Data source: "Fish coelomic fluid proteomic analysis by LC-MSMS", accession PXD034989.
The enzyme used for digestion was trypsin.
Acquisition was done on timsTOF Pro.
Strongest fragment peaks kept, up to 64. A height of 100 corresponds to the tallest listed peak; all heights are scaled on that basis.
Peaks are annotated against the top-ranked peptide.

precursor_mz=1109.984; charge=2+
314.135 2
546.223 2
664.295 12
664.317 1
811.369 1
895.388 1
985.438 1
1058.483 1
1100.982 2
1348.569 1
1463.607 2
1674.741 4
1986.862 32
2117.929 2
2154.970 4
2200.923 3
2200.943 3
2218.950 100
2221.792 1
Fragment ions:
y_6: 664.295
y_7 +F: 811.369
y_12: 1348.569
y_13 +D: 1463.607
y_18: 1986.862
y_19 +M: 2117.929
b_5: 546.223
y_8-NH3: 895.388
y_18-NH3^2+: 985.438
prec-H2O^2+: 1100.982
prec: 2218.950
internal PTD: 314.135
Hits: {"TMPTDPLDSTM[Oxidation]TTFPGSM[Oxidation]EK": "90%"}
Molecular formula: C92H147N21O36S3
Monoisotopic mass: 2217.9480 Da
Intensity explained: 90%
Cleavages seen: 7 of 19
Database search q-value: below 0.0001
Order not shown by the fragments: P3-D5, P6-L7, S9-T13, P15-K20